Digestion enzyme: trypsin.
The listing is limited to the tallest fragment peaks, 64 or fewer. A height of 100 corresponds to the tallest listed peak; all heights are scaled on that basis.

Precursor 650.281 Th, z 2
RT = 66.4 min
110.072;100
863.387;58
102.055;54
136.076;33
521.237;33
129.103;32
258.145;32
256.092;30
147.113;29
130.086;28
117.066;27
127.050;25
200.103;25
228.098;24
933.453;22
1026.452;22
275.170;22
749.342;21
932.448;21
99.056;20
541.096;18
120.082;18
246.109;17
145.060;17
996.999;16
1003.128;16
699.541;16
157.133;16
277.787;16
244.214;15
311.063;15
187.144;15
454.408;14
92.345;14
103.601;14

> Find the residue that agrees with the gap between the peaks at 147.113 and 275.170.
The separation is 128.057, consistent with glutamine (Q) at residue mass 128.059.

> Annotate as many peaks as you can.
* 147.113 = y1 +K
* 275.170 = y2 +Q
* 521.237 = y4 +MD
* 749.342 = y6 +DL
* 863.387 = y7 +N
* 1026.452 = y8 +Y
* 145.060 = b2 +GS
* 129.103 = y1-H2O
* 130.086 = y1-NH3
* 258.145 = y2-NH3
* 127.050 = b2-H2O
* 256.092 = b3-H2O
* 117.066 = a2
* 246.109 = a3
* 102.055 = imm(E)
* 136.076 = imm(Y)

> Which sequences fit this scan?
GSEYNDLMDQK
Match probability: 99%

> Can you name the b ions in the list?
b2.

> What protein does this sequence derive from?
Chorismate synthase (aroC, P56122, Helicobacter pylori), residues 259 to 269.